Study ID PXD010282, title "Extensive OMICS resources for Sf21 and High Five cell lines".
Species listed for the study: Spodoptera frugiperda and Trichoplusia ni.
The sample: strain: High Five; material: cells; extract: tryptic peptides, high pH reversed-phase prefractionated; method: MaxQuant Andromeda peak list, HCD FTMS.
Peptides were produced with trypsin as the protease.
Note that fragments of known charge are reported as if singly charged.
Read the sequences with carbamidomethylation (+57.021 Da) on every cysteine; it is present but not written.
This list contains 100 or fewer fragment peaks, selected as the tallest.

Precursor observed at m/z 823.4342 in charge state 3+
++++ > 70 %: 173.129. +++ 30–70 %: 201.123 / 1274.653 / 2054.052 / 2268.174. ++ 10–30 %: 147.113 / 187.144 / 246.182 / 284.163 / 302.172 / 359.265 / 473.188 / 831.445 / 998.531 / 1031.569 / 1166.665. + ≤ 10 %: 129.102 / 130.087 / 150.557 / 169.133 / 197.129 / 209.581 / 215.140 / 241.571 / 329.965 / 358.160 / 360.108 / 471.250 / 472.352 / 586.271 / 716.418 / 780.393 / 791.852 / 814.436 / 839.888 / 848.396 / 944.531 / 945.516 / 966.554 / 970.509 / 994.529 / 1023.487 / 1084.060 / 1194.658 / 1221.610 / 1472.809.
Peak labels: a2+ = 173.13 | y21+ = 2268.17 | y19+ = 2054.05 | b2+ = 201.12 | y12+ = 1274.65 | y9+ = 1031.57 | y7+ = 831.45 | b3-H2O+ = 284.16 | y2+ = 246.18 | b3+ = 302.17 | y3+ = 359.27 | y1+ = 147.11 | b9+ = 998.53 | int LDDE = 473.19 | int LT-CO = 187.14 | b7+ = 814.44 | int LT = 215.14 | y18++ = 970.51 | y20++ = 1084.06 | y8+ = 944.53 | y6+ = 716.42 | b11+ = 1194.66 | y4+ = 472.35 | int PV-CO = 169.13 | int DEI = 358.16 | y1-H2O+ = 129.10 | y1-NH3+ = 130.09 | int PV = 197.13
Sequence: SLTLNERPSPVGGESLDDEIIVK (confidence 99%)
Chemical formula: C106H178N28O39
Explained intensity: 84%
Cleavages seen: 15 of 22
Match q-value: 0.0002
From protein: Protein-associating with the carboxyl-terminal domain of ezrin (LOC113492504, A0A7E5VBW5)
Observed mass: 2467.281 Da
Order taken from the database: S1-L2, E6-R7, P8-S9, P10-V11, G12-E14, D18-E19